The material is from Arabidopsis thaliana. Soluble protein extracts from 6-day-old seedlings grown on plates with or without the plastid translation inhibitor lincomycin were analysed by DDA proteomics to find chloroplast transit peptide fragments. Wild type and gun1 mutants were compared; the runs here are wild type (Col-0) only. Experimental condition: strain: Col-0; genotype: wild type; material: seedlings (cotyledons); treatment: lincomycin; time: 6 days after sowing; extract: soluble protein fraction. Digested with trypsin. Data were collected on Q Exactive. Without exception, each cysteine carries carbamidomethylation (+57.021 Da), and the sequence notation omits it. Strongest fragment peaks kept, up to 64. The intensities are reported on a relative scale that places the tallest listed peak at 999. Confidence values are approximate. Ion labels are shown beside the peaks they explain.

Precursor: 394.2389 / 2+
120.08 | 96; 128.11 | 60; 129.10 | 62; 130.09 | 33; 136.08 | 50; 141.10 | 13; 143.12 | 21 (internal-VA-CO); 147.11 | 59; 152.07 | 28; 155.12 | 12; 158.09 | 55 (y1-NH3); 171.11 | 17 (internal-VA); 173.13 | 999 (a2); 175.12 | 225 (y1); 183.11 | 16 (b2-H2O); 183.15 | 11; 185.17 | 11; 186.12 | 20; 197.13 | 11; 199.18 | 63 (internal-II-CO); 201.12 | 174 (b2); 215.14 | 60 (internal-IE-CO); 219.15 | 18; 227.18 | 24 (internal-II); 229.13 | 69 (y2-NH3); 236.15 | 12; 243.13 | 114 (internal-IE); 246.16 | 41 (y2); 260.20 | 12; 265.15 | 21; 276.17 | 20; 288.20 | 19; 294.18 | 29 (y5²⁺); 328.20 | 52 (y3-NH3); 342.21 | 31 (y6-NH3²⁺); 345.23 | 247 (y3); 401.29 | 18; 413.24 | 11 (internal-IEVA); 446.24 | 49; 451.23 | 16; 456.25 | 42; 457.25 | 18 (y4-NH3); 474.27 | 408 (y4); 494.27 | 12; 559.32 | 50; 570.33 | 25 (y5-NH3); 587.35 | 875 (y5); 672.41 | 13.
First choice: SIIEVAR (prob. 0.98)
PTMs: none; Formula: C34H62N10O11; Monoisotopic mass: 786.4600 Da; Mass error: +4.2 ppm; Backbone bonds with an ion: 5 of 6; Neutral mass: 786.463 Da